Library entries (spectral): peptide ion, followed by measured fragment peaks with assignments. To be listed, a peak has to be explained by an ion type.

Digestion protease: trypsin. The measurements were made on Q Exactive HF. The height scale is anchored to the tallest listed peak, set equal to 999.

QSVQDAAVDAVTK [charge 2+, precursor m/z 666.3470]
129.102	999	y1-H2O
130.087	132	y1-NH3
147.113	180	y1
188.103	72	a2
198.088	150	b2-H2O
199.071	92	b2-NH3
216.098	166	b2
248.161	203	y2
297.155	150	b3-H2O
315.167	140	b3
357.176	125	internal-DAAV
418.266	162	y4
533.297	108	y5
632.359	143	y6
703.397	146	y7
774.435	97	y8
889.457	216	y9
1000.486	80	y10-NH3
Confidence in the match: very high

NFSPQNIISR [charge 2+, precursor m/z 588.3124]
120.081	999	imm. F
175.118	356	y1
234.124	445	a2
245.092	454	b2-NH3
262.119	281	b2
262.149	199	y2
730.428	192	y6
827.471	713	y7
914.494	242	y8
Confidence in the match: very high

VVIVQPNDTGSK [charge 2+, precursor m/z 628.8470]
129.102	999	y1-H2O
130.086	131	y1-NH3
147.112	164	y1
171.149	471	a2
199.144	653	b2
291.167	144	y3
312.226	206	b3
327.130	154	internal-PND
392.214	171	y4
621.281	84	y6
718.339	812	y7
829.362	207	y8-NH3
945.467	95	y9
Confidence in the match: very high